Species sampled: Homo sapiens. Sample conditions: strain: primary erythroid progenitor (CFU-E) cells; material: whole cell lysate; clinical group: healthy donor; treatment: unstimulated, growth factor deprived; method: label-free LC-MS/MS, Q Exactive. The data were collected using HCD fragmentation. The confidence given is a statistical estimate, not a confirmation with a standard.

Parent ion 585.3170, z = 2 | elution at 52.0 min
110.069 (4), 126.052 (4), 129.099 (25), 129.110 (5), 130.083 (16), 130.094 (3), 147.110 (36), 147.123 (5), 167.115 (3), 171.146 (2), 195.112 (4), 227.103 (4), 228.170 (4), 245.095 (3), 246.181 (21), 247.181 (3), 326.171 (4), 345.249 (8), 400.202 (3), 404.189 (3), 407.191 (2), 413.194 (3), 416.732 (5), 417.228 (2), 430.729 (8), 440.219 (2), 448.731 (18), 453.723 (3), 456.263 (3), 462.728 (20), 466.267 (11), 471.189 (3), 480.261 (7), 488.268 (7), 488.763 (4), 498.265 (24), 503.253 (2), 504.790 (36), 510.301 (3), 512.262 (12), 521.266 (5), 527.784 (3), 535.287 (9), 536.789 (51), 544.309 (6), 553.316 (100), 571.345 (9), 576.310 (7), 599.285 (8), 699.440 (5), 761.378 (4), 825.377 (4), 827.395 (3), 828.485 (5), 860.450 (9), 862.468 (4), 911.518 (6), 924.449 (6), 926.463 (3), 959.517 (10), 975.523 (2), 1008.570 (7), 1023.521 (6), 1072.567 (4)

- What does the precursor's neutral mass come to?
  The value is 1168.619 Da, the product of (m/z − 1.00728) and 2.

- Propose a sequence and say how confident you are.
  PPM[+15.9949]EKPEVVK
Reliability: 99%

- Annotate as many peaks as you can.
  * 195.112 = b2
* 228.170 = y2-H2O
* 246.181 = y2
* 326.171 = internal-PEV
* 345.249 = y3
* 404.189 = b7-H2O(2+)
* 407.191 = b4-CH4SO
* 413.194 = b7(2+)
* 453.723 = b8-H2O(2+)
* 456.263 = y8-CH4SO(2+)
* 462.728 = b8(2+)
* 471.189 = b4
* 488.268 = y8(2+)
* 503.253 = b9-H2O(2+)
* 504.790 = y9-CH4SO(2+)
* 512.262 = b9(2+)
* 527.784 = y9-H2O(2+)
* 535.287 = b5-CH4SO
* 536.789 = y9(2+)
* 553.316 = precursor-CH4SO(2+)
* 571.345 = y5
* 576.310 = precursor-H2O(2+)
* 599.285 = b5
* 699.440 = y6
* 761.378 = b7-CH4SO
* 825.377 = b7
* 828.485 = y7
* 860.450 = b8-CH4SO
* 911.518 = y8-CH4SO
* 924.449 = b8
* 959.517 = b9-CH4SO
* 975.523 = y8
* 1008.570 = y9-CH4SO
* 1023.521 = b9
* 1072.567 = y9

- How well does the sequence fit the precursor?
  The calculated m/z equals 585.3154; accordingly, the error equals +2.8 ppm.